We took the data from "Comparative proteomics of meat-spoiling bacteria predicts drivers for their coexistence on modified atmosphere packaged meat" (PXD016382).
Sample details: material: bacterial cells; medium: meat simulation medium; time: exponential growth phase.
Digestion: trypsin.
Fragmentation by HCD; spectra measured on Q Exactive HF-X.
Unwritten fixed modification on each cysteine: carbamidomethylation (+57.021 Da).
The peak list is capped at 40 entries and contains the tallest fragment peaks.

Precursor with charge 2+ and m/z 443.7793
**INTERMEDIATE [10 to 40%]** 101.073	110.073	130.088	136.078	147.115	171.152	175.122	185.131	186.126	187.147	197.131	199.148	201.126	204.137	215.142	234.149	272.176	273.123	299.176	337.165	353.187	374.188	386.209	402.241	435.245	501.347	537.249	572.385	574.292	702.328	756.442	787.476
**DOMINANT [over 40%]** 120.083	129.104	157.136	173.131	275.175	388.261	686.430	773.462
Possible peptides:
- ISNAILAGK: confident
Modified residues: none; Chemical formula: C39H71N11O12; Calculated mass: 885.5284 Da; Matched intensity: 64%; Cleavages seen: 8 of 8; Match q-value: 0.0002; Precursor neutral mass: 885.544 Da
Fragment matches: AI-CO internal (157.136), y8 (773.462), a2 (173.131), y4 (388.261), y7 (686.430), y3 (275.175), y1-H2O (129.104), b2 (201.126), AI internal (185.131), y1 (147.115), y2 (204.137), y5 (501.347), SNA internal (273.123), y6 (572.385), b4 (386.209), NAI internal (299.176), y1-NH3 (130.088), y2-H2O (186.126), y8-NH3 (756.442)